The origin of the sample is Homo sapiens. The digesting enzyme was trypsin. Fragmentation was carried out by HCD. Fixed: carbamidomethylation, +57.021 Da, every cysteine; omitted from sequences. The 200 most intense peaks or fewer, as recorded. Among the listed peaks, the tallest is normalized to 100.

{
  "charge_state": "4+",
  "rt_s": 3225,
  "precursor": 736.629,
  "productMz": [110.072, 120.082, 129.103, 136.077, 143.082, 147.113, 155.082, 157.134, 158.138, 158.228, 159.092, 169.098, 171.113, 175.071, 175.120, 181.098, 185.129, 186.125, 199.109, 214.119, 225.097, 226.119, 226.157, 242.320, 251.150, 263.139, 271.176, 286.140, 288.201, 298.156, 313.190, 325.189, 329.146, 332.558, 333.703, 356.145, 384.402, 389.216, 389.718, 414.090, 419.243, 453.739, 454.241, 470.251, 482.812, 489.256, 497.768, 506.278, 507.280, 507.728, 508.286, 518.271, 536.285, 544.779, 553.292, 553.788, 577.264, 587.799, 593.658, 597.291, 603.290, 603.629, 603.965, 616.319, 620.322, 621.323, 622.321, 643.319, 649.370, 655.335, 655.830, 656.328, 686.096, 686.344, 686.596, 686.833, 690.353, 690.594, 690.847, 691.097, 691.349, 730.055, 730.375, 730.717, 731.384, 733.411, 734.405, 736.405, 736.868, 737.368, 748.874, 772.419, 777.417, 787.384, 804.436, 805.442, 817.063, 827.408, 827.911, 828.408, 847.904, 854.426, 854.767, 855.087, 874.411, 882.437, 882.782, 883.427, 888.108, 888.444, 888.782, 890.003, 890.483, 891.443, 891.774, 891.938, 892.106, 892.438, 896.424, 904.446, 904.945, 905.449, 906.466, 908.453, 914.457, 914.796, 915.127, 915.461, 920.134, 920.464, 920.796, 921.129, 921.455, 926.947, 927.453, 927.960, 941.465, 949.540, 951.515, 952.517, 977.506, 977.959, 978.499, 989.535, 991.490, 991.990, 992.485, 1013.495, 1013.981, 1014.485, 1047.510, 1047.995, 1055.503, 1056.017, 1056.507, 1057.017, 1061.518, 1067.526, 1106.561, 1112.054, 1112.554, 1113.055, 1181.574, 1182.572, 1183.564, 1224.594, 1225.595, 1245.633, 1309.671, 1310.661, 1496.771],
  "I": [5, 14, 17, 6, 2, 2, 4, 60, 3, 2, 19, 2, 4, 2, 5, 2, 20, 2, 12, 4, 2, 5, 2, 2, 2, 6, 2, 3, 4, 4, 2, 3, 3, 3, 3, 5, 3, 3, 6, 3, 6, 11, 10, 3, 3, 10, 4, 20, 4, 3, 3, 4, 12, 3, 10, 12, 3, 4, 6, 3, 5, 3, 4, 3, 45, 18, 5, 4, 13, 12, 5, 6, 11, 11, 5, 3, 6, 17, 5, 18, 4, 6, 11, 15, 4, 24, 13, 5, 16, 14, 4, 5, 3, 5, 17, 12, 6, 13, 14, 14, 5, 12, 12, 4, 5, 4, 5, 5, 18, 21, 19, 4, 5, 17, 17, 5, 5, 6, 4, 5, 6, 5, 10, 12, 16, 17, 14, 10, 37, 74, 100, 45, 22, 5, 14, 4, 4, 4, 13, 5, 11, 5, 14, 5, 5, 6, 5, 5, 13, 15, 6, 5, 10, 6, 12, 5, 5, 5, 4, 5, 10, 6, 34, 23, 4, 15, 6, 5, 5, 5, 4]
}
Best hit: ALPTLSHIQEAQSAWKDDFALNSMLR picked at isotope +1 (prob. 90%)
Mods: none
Share of listed intensity explained: 52%
Bonds covered: 18 of 25
Protein match: Probable splicing factor YJU2B (YJU2B, P13994)
Protein positions: 162-187
Neutral mass: 2942.487 Da (M+1 peak)
Stretches of unproven order: A1-L2, P3-S6, S13-W15
Fragment annotation: 175.12 = y1; 288.20 = y2; 419.24 = y3; 506.28 = y4; 620.32 = y5; 733.41 = y6; 804.44 = y7; 951.52 = y8; 1181.57 = y10; 1309.67 = y11; 655.34 = y11++; 827.41 = y14++; 891.44 = y15++; 926.95 = y16++; 991.49 = y17++; 1055.50 = y18++; 1112.05 = y19++; 787.38 = y20+++; 920.13 = y24+++; 690.35 = y24++++; 185.13 = b2; 271.18 = y2-NH3; 489.26 = y4-NH3; 603.29 = y5-NH3; 882.44 = y15-H2O++; 1061.52 = b19-NH3++; 157.13 = a2; 171.11 = internal PT-CO; 181.10 = internal PT-H2O; 199.11 = internal PT; 251.15 = internal HI; 329.15 = internal QEA; 536.29 = internal PTLSH; 649.37 = internal PTLSHI; 110.07 = immonium H; 120.08 = immonium F; 159.09 = immonium W; 158.14 = a2 isotope; 507.28 = y4 isotope; 621.32 = y5 isotope; 622.32 = y5 2nd isotope; 805.44 = y7 isotope; 827.91 = y14++ isotope; 828.41 = y14++ 2nd isotope; 891.94 = y15++ isotope; 892.44 = y15++ 2nd isotope; 920.46 = y24+++ isotope; 920.80 = y24+++ 2nd isotope; 921.13 = y24+++ 3rd isotope; 927.45 = y16++ isotope; 927.96 = y16++ 2nd isotope; 952.52 = y8 isotope; 991.99 = y17++ isotope; 992.49 = y17++ 2nd isotope; 1112.55 = y19++ isotope; 1113.06 = y19++ 2nd isotope; 1182.57 = y10 isotope